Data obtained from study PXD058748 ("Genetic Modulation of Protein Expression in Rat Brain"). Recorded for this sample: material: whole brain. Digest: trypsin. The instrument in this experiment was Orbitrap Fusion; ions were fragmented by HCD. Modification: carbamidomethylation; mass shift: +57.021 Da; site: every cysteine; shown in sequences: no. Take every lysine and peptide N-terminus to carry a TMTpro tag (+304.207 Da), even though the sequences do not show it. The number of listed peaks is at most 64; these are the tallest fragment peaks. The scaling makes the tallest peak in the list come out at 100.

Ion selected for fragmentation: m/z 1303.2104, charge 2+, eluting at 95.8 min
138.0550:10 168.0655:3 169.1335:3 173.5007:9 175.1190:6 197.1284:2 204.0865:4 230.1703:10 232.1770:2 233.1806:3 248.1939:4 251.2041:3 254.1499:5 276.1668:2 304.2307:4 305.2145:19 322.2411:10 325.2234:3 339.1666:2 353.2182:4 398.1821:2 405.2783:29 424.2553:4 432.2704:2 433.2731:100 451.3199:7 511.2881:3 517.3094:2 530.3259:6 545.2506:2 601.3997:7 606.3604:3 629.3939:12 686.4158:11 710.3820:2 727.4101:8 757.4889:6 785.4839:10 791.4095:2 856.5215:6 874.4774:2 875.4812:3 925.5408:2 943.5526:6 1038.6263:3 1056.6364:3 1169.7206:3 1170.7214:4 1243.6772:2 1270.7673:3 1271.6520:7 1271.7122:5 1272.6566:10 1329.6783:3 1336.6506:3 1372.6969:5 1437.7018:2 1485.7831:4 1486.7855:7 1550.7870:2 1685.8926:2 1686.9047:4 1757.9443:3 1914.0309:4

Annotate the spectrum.
175.1190 [y1 +R] | 276.1668 [y2 +T] | 791.4095 [y7] | 433.2731 [b1 +Q] | 530.3259 [b2 +P] | 629.3939 [b3 +V] | 686.4158 [b4 +G] | 785.4839 [b5 +V] | 856.5215 [b6 +A] | 943.5526 [b7 +S] | 1056.6364 [b8 +I] | 1169.7206 [b9 +I] | 1270.7673 [b10 +T] | 727.4101 [y7-64] | 874.4774 [y8-64] | 1271.6520 [y11-64] | 1372.6969 [y12-64] | 1485.7831 [y13-64] | 1685.8926 [y15-64] | 925.5408 [b7-18] | 1038.6263 [b8-18] | 405.2783 [a1] | 601.3997 [a3] | 757.4889 [a5] | 169.1335 [internal PV-28] | 197.1284 [internal PV] | 254.1499 [internal PVG] | 353.2182 [internal PVGV] | 398.1821 [internal PWN] | 424.2553 [internal PVGVA] | 511.2881 [internal PVGVAS] | 545.2506 [internal PWNF] | 305.2145 [tag ion] | 875.4812 [y8-64 isotope] | 1170.7214 [b9 isotope]

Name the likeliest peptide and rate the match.
QPVGVASIITPWNFPSAM(ox)ITR - almost certain, 99%

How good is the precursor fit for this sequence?
Theoretical m/z 1303.2102; mass error +0.1 ppm.